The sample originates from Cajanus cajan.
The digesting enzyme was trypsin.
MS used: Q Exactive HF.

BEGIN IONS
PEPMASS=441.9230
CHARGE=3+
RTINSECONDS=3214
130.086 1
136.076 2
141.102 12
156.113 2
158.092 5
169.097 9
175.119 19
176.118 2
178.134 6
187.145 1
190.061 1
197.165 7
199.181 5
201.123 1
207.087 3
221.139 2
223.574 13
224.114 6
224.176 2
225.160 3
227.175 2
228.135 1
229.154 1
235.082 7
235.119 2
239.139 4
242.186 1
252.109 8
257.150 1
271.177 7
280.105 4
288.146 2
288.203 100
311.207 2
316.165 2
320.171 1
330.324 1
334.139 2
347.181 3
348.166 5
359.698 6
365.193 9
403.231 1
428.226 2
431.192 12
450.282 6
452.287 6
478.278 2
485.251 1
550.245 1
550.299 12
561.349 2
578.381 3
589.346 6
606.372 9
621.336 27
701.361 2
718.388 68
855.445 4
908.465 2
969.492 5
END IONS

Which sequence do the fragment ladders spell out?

The uncharged mass of the precursor at m/z 441.9230 (3+) is 1322.747 Da.

y ions, from the C-terminus, starting at water plus a proton (19.018):
y1 175.119: +156.101 = R
y2 288.203: +113.084 = L/I
y3 403.231: +115.028 = D
y4 550.299: +147.068 = F
y5 621.336: +71.037 = A
y6 718.388: +97.052 = P
y7 855.445: +137.057 = H
y8 969.492: +114.047 = N
From the last y ion to the intact peptide (MH+): 354.26 = a gap (residues unknown)

b ions: N-terminus first, starting mass one proton (1.007):
b2 242.186: +241.179 = a gap that may be K + L/I (this step gives no order)
b(n) 606.372: +364.186 = a gap (residues unknown)

The complement of y 969.492 lies 113.08 from b 242.186: L/I

These singly charged ions give only part of the sequence: (241.179 Da)LNHPAFDLR. L stands for leucine or isoleucine, which have the same mass.

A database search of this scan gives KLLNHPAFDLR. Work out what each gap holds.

The gap of 241.179 is KL, calculated 241.179.
Its calculated mass is 1322.746 Da, and the precursor gives 1322.747.

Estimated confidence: 99%
Peaks accounted for:
175.119,y1
288.203,y2
403.231,y3
550.299,y4
621.336,y5
718.388,y6
359.698,y6++
855.445,y7
428.226,y7++
969.492,y8
485.251,y8++
242.186,b2
606.372,b5
158.092,y1-NH3
271.177,y2-NH3
701.361,y6-NH3
224.176,b2-H2O
225.160,b2-NH3
452.287,b4-NH3
589.346,b5-NH3
578.381,a5
141.102,PA-CO internal
169.097,PA internal
199.181,LL-CO internal
224.114,NH-CO internal
227.175,LL internal
228.135,LN internal
235.119,HP internal
252.109,NH internal
316.165,PAF internal
334.139,AFD internal
365.193,LNH internal
431.192,PAFD internal
478.278,LLNH internal